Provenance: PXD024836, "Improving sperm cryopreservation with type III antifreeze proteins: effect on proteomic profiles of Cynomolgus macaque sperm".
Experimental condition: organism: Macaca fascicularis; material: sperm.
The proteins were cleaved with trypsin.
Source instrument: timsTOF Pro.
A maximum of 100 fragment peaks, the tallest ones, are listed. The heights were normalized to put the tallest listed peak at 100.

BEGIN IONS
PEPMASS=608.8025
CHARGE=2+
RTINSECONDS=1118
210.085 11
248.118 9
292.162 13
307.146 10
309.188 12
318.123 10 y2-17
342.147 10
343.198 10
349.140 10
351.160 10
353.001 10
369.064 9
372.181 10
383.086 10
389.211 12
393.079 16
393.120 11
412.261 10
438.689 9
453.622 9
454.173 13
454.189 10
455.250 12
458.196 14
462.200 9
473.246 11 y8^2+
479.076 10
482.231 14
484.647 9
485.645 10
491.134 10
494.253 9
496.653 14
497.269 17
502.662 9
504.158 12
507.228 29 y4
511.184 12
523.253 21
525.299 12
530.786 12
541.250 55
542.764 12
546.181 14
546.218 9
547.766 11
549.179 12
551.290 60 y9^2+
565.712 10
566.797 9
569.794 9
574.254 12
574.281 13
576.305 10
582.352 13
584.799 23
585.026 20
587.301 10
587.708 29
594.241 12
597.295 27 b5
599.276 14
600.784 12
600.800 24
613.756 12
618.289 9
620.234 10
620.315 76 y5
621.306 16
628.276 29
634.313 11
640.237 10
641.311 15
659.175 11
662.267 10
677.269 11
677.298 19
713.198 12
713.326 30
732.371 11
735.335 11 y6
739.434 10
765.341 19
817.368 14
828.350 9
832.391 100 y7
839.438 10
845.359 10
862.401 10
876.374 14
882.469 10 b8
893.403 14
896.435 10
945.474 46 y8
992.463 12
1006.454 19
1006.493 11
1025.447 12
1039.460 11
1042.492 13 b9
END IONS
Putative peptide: DRLPDLTAC[Carbamidomethyl]R (confidence 99%)
Modified residues: carbamidomethylation on C9 | Formula: C49H85N17O17S | Precursor mass error: -10.3 ppm | Explained intensity: 25% | Order not fixed by the main ion series: T7-A8